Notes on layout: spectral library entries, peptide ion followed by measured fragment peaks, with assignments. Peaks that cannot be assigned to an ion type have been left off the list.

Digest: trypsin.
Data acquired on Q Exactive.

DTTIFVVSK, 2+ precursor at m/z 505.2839
120.08(100) = immonium F
129.10(47) = y(1)-H2O
130.09(24) = y(1)-NH3
147.11(36) = y(1)
171.15(4) = internal VV-CO
187.11(7) = internal VS
189.09(51) = a(2)
199.07(35) = b(2)-H2O
199.15(4) = internal VV
216.13(17) = y(2)-H2O
217.08(11) = b(2)
219.15(23) = internal FV-CO
233.17(3) = internal IF-CO
234.15(78) = y(2)
247.14(30) = internal FV
261.16(19) = internal IF
300.12(34) = b(3)-H2O
333.21(50) = y(3)
344.20(3) = internal TIF-H2O
346.21(3) = internal FVV
360.23(17) = internal IFV
362.21(25) = internal TIF
432.28(21) = y(4)
461.27(10) = internal TIFV
579.35(57) = y(5)
692.44(11) = y(6)
793.48(10) = y(7)
Probability correct: 0.99

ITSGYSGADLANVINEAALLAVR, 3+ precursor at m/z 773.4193
136.08(19) = immonium Y
175.12(25) = y(1)
185.13(5) = internal LA
186.09(9) = internal AN
187.14(11) = a(2)
197.13(5) = b(2)-H2O
201.12(5) = internal DL-CO
214.12(4) = internal NV
215.14(11) = b(2)
216.10(5) = internal SGA
226.08(4) = internal NE-H2O
228.13(4) = internal IN
229.12(5) = internal DL
244.09(14) = internal NE
256.17(5) = internal AAL
274.19(7) = y(2)
300.16(3) = internal ADL
308.12(4) = internal SGY
315.13(11) = internal NEA
331.12(6) = internal SGAD
345.23(17) = y(3)
357.18(5) = internal INE
386.17(6) = internal NEAA
409.17(4) = internal TSGY
428.21(4) = internal INEA
458.31(22) = y(4)
522.26(4) = b(5)
571.39(19) = y(5)
642.43(33) = y(6)
713.47(45) = y(7)
834.36(5) = b(9)-H2O
842.51(25) = y(8)
852.38(23) = b(9)
939.53(11) = y(9)-NH3
956.55(100) = y(9)
965.46(5) = b(10)
1036.49(11) = b(11)
1052.61(7) = y(10)-NH3
1069.64(54) = y(10)
1168.70(3) = y(11)
1249.61(4) = b(13)
1282.74(6) = y(12)
Probability correct: 0.99

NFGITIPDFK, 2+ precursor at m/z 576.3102
120.08(77) = immonium F
129.10(15) = y(1)-H2O
130.09(7) = y(1)-NH3
143.12(7) = internal GI-CO
147.11(14) = y(1)
171.11(7) = internal GI
185.09(3) = internal PD-CO
187.14(7) = internal IT-CO
205.10(1) = internal FG
213.09(28) = internal PD
215.14(4) = internal IT
234.12(66) = a(2)
245.09(19) = b(2)-NH3
254.15(16) = internal GIT-H2O
262.12(43) = b(2)
272.16(15) = internal GIT
276.17(6) = y(2)-H2O
294.18(75) = y(2)
302.11(8) = b(3)-NH3
319.14(24) = b(3)
360.16(18) = internal PDF
391.20(1) = y(3)-H2O
409.21(11) = y(3)
488.25(11) = y(4)-H2O
506.26(100) = y(4)
619.35(7) = y(5)
720.40(7) = y(6)
890.50(6) = y(8)
Probability correct: 0.99